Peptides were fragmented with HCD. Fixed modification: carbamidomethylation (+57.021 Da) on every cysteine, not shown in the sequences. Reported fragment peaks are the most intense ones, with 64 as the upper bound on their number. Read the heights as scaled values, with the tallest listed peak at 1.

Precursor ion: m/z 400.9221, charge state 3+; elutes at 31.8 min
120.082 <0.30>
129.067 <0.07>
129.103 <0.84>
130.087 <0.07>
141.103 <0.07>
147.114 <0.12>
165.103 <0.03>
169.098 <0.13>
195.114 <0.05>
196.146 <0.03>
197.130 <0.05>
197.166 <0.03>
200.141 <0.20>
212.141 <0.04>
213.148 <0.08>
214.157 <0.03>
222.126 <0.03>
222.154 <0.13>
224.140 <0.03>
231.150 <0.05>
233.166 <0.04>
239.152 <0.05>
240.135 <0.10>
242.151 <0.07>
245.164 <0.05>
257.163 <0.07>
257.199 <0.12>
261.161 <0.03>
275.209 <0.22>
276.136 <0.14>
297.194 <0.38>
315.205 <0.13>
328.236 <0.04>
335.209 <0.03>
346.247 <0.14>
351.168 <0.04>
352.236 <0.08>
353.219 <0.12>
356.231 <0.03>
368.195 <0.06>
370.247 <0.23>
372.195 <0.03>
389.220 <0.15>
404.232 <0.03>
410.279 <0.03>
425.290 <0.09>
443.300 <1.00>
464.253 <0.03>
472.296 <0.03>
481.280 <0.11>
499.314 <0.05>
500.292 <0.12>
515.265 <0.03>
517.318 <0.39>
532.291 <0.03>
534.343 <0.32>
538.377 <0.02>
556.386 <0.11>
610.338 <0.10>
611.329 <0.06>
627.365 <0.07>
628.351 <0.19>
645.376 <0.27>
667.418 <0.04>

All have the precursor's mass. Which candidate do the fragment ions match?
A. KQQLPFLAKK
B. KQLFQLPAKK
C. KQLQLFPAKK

Pick B, KQLFQLPAKK. Ion types: b and y; matched: 4 for A, 10 for B and 7 for C.

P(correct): 99%
Fragment matches: imm F = 120.082, y1-H2O = 129.103, y1-NH3 = 130.087, internal PA-CO = 141.103, y1 = 147.114, internal PA = 169.098, internal AK = 200.141, internal QL-CO = 214.157, y4++ = 222.154, internal LF-CO = 233.166, b2-H2O = 239.152, b2-NH3 = 240.135, internal QL = 242.151, b2 = 257.163, y2-H2O = 257.199, internal LF = 261.161, y2 = 275.209, internal FQ = 276.136, internal PAK = 297.194, y3-H2O = 328.236, y3 = 346.247, b3-H2O = 352.236, b3-NH3 = 353.219, b3 = 370.247, internal QLF = 389.220, internal LPAK = 410.279, y4-H2O = 425.290, y4 = 443.300, b4-NH3 = 500.292, b4 = 517.318, y5 = 556.386, b5-H2O = 627.365, b5-NH3 = 628.351, b5 = 645.376, y6-NH3 = 667.418